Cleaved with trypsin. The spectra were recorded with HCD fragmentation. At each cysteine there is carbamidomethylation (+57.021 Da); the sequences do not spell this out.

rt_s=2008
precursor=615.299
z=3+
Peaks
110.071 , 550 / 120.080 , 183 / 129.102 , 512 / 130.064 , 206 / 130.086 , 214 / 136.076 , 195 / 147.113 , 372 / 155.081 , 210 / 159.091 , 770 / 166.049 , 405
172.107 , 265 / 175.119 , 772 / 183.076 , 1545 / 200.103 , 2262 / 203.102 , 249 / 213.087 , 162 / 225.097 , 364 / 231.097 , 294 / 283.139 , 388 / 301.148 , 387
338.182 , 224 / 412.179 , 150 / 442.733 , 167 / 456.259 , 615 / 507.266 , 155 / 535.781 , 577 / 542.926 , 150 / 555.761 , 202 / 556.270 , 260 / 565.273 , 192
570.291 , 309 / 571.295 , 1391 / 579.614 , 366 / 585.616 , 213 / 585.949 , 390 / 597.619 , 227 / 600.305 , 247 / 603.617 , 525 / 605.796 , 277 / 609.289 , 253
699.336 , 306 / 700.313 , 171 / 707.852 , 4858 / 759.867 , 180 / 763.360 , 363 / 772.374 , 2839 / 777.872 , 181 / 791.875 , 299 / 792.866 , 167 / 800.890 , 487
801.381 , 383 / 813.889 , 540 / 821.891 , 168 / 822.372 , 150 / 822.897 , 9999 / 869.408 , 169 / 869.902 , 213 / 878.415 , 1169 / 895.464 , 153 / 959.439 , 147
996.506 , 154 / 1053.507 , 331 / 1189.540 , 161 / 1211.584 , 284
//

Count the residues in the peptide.
Number of residues: 16.

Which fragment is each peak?
175.119	y1
456.259	y4
507.266	y8++
535.781	y9++
571.295	y10++
707.852	y12++
772.374	y13++
822.897	y14++
200.103	b2
301.148	b3
791.875	b14++
996.506	y8-NH3
1211.584	y11-NH3
699.336	y12-NH3++
763.360	y13-H2O++
813.889	y14-H2O++
878.415	y15-NH3++
183.076	b2-NH3
283.139	b3-H2O
412.179	b4-H2O
172.107	a2
609.289	precursor-H2O+++
203.102	internal TE-CO
213.087	internal TE-H2O
231.097	internal TE
159.091	W immonium

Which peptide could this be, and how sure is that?
AQTEWSAGTWRNPPSR
Probability correct: 99%
Other contenders: none found

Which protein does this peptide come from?
Secretory carrier-associated membrane protein 4 (Scamp4, Q9JKV5, Mus musculus), residues 186 to 201.

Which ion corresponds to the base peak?
That's y14++ at m/z 822.897, in other words the last 14 residues (TEWSAGTWRNPPSR), charge 2+.

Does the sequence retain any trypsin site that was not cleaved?
1, located after R11.

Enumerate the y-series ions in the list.
y1, y4, y8, y9, y10, y12, y13 and y14.